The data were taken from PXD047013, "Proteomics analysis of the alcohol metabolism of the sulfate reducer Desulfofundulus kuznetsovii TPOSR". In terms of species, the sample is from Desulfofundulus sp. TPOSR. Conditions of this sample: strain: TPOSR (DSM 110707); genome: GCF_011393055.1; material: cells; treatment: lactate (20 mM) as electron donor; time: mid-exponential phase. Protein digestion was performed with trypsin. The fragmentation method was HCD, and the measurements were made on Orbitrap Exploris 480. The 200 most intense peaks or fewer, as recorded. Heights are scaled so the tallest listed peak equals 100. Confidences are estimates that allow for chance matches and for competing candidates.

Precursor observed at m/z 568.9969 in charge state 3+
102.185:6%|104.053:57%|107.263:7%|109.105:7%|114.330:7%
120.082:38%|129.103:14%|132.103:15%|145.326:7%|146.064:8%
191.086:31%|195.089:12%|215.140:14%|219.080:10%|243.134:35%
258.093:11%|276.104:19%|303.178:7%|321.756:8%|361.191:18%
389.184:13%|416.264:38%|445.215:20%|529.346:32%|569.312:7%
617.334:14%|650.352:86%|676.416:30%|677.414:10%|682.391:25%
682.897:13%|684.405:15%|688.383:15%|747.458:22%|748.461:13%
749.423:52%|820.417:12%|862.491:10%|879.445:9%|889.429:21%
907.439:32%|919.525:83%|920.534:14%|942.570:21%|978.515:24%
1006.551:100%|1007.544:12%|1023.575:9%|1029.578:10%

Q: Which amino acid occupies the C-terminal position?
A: Residue: arginine (R).

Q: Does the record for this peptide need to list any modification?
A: No reportable modification.

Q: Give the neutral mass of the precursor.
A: Neutral mass = 3 × (m/z − 1.00728) = 1703.969 Da.

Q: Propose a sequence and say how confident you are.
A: IEVPKDYLAFIIQR
Match probability: 0.99
Runners-up: none found

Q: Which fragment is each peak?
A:
imm. F	120.082
a(2)	215.140
b(2)	243.134
y(2)	303.178
y(3)	416.264
y(4)	529.346
internal-PKDYL	617.334
y(5)	676.416
y(5) isotope	677.414
y(11)++	682.391
y(11)++ isotope	682.897
y(6)	747.458
y(6) isotope	748.461